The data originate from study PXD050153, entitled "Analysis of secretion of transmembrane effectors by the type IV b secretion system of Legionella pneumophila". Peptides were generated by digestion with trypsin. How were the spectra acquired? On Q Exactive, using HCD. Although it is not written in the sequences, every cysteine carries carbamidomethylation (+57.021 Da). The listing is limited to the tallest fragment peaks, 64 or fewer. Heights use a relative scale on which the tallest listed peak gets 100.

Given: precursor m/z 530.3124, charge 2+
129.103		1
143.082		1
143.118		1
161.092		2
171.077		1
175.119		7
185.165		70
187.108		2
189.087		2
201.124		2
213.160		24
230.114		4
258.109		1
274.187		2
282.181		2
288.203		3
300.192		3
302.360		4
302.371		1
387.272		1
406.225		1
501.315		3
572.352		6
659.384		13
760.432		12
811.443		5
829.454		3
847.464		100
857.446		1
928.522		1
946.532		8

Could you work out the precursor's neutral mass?
It comes to 1058.610 Da, via (m/z − 1.00728) × 2.

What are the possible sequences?
IVSTSANIVR
Posterior probability: 0.99

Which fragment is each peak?
847.464,y8
185.165,a2
213.160,b2
659.384,y6
760.432,y7
946.532,y9
175.119,y1
572.352,y5
501.315,y4
829.454,y8-H2O
300.192,b3
161.092,ST-CO internal
274.187,y2
187.108,VS internal
189.087,ST internal
282.181,b3-H2O
387.272,y3
171.077,ST-H2O internal
928.522,y9-H2O

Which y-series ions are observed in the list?
y1, y2, y3, y4, y5, y6, y7, y8 and y9.

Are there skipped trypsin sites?
No.